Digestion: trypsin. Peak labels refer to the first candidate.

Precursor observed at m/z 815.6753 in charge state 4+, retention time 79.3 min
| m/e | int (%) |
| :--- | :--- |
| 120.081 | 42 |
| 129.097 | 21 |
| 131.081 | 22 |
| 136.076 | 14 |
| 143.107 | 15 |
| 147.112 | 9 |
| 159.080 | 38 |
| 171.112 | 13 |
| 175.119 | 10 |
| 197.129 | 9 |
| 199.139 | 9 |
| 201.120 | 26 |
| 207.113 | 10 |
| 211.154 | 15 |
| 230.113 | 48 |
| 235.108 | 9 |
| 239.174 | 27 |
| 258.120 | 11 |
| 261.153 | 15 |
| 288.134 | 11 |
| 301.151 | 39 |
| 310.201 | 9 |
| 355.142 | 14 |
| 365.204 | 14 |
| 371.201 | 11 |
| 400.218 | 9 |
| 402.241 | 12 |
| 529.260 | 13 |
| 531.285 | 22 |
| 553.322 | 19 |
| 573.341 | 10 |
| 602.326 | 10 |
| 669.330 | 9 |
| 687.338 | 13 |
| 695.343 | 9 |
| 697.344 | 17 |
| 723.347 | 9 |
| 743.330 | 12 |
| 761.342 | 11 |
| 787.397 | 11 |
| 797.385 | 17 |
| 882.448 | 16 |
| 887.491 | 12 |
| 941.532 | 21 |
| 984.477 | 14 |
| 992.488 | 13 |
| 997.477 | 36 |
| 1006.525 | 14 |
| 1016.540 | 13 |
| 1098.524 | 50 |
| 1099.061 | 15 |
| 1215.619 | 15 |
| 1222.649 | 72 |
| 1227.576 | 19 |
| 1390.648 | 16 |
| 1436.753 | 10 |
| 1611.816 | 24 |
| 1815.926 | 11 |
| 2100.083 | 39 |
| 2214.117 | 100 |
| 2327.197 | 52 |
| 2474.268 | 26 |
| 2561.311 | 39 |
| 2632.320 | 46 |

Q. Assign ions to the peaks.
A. 147.11: y1, 1222.65: y10, 1436.75: y12, 787.40: y13^2+, 1815.93: y15, 2100.08: y18, 2214.12: y19, 2327.20: y20, 2474.27: y21, 2561.31: y22, 2632.32: y23, 230.11: b3, 301.15: b4, 400.22: b5, 529.26: b6, 1099.06: y19-NH3^2+, 131.08: a2, 171.11: internal AV, 197.13: internal VP, 207.11: internal SF-CO, 235.11: internal SF, 120.08: Imm-F

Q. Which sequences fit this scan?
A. SAAAVEVASFLNGNIIEHDVPEEFFANLKK
Probability: 99%

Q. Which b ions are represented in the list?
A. b3, b4, b5 and b6.